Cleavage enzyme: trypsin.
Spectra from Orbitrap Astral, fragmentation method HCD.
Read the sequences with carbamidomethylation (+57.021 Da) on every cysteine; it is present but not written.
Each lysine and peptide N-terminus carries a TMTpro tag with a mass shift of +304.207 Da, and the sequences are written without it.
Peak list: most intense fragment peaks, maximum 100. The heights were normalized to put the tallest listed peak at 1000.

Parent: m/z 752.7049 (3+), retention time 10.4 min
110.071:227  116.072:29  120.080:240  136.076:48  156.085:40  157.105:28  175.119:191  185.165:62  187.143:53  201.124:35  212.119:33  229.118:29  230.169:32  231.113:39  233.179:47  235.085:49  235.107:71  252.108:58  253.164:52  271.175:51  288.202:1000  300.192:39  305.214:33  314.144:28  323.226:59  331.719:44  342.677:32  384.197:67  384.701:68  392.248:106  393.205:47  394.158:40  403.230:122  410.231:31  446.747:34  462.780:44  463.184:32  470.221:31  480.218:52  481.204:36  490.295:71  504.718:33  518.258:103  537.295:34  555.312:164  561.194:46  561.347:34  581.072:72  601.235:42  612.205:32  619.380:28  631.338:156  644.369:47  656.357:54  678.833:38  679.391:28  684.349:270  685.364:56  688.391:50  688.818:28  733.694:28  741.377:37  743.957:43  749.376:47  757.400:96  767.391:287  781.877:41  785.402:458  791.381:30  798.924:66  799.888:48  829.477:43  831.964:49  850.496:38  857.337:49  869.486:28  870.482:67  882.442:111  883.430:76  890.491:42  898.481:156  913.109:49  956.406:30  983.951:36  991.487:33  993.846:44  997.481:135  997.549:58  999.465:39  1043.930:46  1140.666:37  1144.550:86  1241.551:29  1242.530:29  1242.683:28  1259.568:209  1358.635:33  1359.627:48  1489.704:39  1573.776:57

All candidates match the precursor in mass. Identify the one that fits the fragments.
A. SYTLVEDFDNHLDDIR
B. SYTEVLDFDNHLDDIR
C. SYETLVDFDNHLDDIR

C, peptide SYETLVDFDNHLDDIR. For the b and y ions, the match counts are 14 for A, 15 for B and 17 for C.

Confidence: 0.99
Peak annotations: imm(H) 110.071; imm(F) 120.080; imm(Y) 136.076; y1 175.119; LD-CO internal 201.124; LD internal 229.118; NH internal 252.108; y2-NH3 271.175; y2 288.202; intact tag 305.214; y6++ 384.701; b1 392.248; YET internal 394.158; y3 403.230; DNHL internal 480.218; HLDD internal 481.204; y4 518.258; b2-H2O 537.295; b2 555.312; y5 631.338; a3 656.357; b3 684.349; b4-H2O 767.391; b4 785.402; y7 882.442; b5 898.481; y8 997.481; b6 997.549; y9 1144.550; y10-H2O 1241.551; y10-NH3 1242.530; y10 1259.568; y11 1358.635; y11 isotope 1359.627